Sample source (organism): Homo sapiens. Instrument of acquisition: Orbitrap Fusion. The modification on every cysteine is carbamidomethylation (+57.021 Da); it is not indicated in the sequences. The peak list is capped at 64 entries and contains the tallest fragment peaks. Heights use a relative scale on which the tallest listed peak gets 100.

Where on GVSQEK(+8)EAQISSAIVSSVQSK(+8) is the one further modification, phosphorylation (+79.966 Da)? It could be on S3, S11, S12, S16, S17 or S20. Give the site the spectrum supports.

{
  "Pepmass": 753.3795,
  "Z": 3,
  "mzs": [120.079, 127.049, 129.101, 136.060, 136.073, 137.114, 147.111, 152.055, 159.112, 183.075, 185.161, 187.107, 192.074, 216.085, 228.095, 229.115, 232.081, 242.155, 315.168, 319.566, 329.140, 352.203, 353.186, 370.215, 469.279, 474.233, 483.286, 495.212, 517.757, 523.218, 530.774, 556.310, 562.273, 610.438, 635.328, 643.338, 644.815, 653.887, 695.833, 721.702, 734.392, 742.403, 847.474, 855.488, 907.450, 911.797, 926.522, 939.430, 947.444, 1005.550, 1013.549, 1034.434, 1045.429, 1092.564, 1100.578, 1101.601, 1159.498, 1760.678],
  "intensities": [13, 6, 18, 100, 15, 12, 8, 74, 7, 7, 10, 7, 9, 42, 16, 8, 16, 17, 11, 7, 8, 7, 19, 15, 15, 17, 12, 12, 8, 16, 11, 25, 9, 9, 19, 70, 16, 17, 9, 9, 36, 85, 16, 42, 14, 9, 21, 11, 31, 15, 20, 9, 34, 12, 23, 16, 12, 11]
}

site: S3 | peptide: GVS(ph)QEK(+8)EAQISSAIVSSVQSK(+8). With the modification on S3 there is a fit to b(9) 2+ at 523.218, b(9) at 1045.429 and y(11) at 1100.578; with it on S11 there is not. The ion evidence from y(10) at 1013.549, b(9) at 1045.429 and y(11) at 1100.578 matches a modified S3 and not a modification on S12. Localization to S3 is in line with y(6) at 643.338, y(7) at 742.403 and y(8) at 855.488; localization to S16 is not.

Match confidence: confident, 99%
Annotation:
242.16	y(2)
370.22	y(3)
469.28	y(4)
556.31	y(5)
643.34	y(6)
742.40	y(7)
855.49	y(8)
926.52	y(9)
1013.55	y(10)
1100.58	y(11)
1045.43	b(9)
523.22	b(9) 2+
137.11	y(1)-H2O
352.20	y(3)-H2O
353.19	y(3)-NH3
947.44	b(9)-H3PO4
474.23	b(9)-H3PO4 2+
530.77	b(10)-H3PO4 2+
129.10	a(2)
159.11	int. VS-CO
187.11	int. VS
329.14	int. EAQ